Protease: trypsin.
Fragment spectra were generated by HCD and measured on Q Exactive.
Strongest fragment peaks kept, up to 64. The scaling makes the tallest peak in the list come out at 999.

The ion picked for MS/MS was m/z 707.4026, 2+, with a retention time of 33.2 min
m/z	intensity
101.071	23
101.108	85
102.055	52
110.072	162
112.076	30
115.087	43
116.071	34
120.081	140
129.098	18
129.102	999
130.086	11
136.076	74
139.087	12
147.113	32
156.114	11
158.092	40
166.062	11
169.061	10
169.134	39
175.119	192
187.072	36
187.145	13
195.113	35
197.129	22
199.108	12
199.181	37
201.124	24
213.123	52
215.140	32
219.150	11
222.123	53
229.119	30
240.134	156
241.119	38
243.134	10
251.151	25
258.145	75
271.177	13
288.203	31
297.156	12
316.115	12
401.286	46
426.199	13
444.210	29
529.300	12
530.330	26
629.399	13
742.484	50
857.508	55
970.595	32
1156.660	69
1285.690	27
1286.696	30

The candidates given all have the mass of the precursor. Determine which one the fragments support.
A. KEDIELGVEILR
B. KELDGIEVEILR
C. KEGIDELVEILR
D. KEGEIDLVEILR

Option D. b and y ions that find a matching peak: 8 for A, 8 for B, 9 for C and 12 for D.

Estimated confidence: 0.99
Identified fragments:
- y1, 175.119
- y2, 288.203
- y3, 401.286
- y4, 530.330
- y5, 629.399
- y6, 742.484
- y7, 857.508
- y8, 970.595
- y10, 1156.660
- y11, 1285.690
- b2, 258.145
- b4, 444.210
- y1-NH3, 158.092
- y2-NH3, 271.177
- b2-H2O, 240.134
- b2-NH3, 241.119
- b3-H2O, 297.156
- b4-H2O, 426.199
- a1, 101.108
- int(EGE), 316.115
- immonium E, 102.055
- y11 isotope, 1286.696